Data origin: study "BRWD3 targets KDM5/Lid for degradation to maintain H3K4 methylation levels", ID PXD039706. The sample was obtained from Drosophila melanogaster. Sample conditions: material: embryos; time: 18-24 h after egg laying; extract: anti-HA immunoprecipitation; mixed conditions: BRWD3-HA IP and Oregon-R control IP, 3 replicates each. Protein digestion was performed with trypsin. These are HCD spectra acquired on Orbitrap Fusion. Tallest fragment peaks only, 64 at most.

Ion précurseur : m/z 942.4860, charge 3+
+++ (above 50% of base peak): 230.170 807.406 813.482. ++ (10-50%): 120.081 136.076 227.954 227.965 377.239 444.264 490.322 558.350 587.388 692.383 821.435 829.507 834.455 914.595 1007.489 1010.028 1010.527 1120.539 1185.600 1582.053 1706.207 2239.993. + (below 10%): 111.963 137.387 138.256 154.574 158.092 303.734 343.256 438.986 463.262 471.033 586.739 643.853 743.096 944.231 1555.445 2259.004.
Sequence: [+229.1629]-FLSDDPESYK[+229.1629]PC[+57.0215]DPEIIVSR
Confidence: 0.90
Calculated monoisotopic mass: 2824.4359 Da
Explained intensity: 57%
Bonds covered: 8 of 19
Taxon: Drosophila melanogaster
Precursor neutral mass: 2824.436 Da
Residues the ladder does not order: S3-D4, P6-S8, Y9-K10, P11-D13, P14-E15, I16-R20
Peak labels: 813.482 (y7); 230.170 (intact tag); 807.406 (b5); 1010.527 (y15^2+i); 1185.600 (y10); 587.388 (y5); 1010.028 (y15^2); 692.383 (b4); 377.239 (b1); 1120.539 (b8); 834.455 (internal-PESYK[+229.1629]); 136.076 (imm. Y); 490.322 (b2); 120.081 (imm. F); 158.092 (y1-NH3)